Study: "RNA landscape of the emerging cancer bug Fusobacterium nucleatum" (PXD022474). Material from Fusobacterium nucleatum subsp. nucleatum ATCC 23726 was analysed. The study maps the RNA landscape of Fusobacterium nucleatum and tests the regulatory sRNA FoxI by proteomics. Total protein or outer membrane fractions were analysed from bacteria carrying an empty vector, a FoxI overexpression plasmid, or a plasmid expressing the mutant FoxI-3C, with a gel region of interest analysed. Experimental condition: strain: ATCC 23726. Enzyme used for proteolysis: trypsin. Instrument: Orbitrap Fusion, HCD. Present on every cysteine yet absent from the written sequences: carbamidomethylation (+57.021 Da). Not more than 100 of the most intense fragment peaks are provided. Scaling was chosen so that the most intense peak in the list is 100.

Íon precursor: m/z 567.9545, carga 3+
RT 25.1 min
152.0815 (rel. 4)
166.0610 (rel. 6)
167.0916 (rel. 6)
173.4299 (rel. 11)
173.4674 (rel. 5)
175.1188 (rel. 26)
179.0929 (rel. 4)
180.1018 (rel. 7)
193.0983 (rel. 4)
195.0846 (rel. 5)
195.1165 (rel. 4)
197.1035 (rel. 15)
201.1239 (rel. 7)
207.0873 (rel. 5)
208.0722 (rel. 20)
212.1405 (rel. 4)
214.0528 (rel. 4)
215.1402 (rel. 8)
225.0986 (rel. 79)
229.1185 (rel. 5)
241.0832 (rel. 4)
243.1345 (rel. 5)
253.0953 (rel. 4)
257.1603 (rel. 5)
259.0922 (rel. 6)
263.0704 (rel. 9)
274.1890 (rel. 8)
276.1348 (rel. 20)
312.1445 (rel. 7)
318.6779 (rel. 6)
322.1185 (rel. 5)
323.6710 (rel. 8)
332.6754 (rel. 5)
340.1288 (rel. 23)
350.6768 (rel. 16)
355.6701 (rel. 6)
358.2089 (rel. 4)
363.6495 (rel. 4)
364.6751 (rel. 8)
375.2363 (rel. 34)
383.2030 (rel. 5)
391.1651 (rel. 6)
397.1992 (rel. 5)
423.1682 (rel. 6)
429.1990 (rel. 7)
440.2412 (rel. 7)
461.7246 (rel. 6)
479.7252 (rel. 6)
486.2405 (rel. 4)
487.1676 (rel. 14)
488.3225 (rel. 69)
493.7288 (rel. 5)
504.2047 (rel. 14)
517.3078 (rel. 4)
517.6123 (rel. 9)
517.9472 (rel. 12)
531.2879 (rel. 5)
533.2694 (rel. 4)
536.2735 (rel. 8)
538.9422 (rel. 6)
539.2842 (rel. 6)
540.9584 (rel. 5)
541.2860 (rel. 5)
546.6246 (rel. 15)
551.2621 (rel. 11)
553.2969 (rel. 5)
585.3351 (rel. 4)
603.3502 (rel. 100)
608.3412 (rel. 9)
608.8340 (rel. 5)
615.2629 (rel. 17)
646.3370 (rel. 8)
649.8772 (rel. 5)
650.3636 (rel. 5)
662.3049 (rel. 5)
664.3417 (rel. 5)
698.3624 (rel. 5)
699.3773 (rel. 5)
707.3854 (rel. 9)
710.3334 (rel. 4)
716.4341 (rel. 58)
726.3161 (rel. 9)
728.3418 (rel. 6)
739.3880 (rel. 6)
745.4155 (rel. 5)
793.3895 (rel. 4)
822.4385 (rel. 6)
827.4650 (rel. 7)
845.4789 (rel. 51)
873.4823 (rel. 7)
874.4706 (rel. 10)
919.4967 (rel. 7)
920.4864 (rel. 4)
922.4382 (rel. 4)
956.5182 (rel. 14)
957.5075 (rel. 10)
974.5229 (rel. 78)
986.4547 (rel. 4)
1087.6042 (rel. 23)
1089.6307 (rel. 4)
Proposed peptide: SHDM[Oxidation]KIEELDLTVR, near certain, 99%
Theoretical neutral mass: 1700.8403 Da; Bond coverage: 12 of 13; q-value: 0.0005; From protein: DNA-directed RNA polymerase subunit alpha (rpoA, Q8RE44); Order taken from the database: S1-H2
Explained peaks:
- 603.35: y5
- 225.10: b2
- 974.52: y8
- 488.32: y4
- 716.43: y6
- 845.48: y7
- 375.24: y3
- 175.12: y1
- 1087.60: y9
- 340.13: b3
- 615.26: b5
- 546.62: precursor-CH4SO+++
- 197.10: a2
- 956.52: y8-H2O
- 487.17: b4
- 551.26: b5-CH4SO
- 957.51: y8-NH3
- 707.39: y12-CH4SO++
- 263.07: DM[Oxidation] internal
- 215.14: LT internal
- 364.68: b6++
- 274.19: y2
- 429.20: b7++
- 827.47: y7-H2O
- 201.12: TV internal
- 259.09: EE internal
- 728.34: b6
- 739.39: y12++
- 391.17: DM[Oxidation]K internal
- 355.67: b6-H2O++
- 423.17: b4-CH4SO
- 243.13: IE internal
- 207.09: b2-H2O
- 229.12: LD internal
- 322.12: b3-H2O
- 664.34: b6-CH4SO
- 257.16: y2-NH3
- 922.44: b8-CH4SO
- 241.08: EE-H2O internal
- 793.39: b7-CH4SO
- 253.10: HD internal
- 585.34: y5-H2O
- 710.33: b6-H2O
- 358.21: y3-NH3